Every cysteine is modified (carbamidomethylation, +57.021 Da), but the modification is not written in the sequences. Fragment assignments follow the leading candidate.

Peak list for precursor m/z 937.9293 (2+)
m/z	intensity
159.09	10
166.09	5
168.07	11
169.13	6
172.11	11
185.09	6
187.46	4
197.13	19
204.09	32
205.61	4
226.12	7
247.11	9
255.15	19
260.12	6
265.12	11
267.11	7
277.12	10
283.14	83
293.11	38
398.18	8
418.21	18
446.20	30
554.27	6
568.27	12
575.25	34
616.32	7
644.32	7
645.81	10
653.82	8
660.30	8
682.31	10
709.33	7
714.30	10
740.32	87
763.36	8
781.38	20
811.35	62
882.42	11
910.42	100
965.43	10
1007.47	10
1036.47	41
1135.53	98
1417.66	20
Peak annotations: 166.09 y1 +F | 740.32 y6 | 965.43 y8 +PQ | 197.13 b2 +VP | 644.32 b5 +WNF | 781.38 b6 +H | 910.42 b7 +E | 1007.47 b8 +P | 1135.53 b9 +Q | 568.27 b9²⁺ | 1417.66 b12 +PGQ | 709.33 b12²⁺ | 277.12 y2-H2O | 763.36 b6-H2O | 169.13 a2 | 882.42 a7 | 226.12 PQ internal | 265.12 YE-CO internal | 267.11 HE internal | 283.14 QPG internal | 293.11 YE internal | 398.18 PWN internal | 446.20 PGQY internal | 575.25 PGQYE internal | 682.31 PWNFH internal | 811.35 PWNFHE internal | 159.09 immonium W
Leading candidate: VPWNFHEPQPGQYEF (0.99)
Elemental formula: C90H115N21O24; Monoisotopic mass: 1873.8424 Da; Bonds covered: 8 of 14; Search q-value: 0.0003; Precursor neutral mass: 1873.844 Da

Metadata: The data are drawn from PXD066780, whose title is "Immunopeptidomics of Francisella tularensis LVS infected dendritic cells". The analysis was done without digesting the sample with a protease. Spectra from Q Exactive.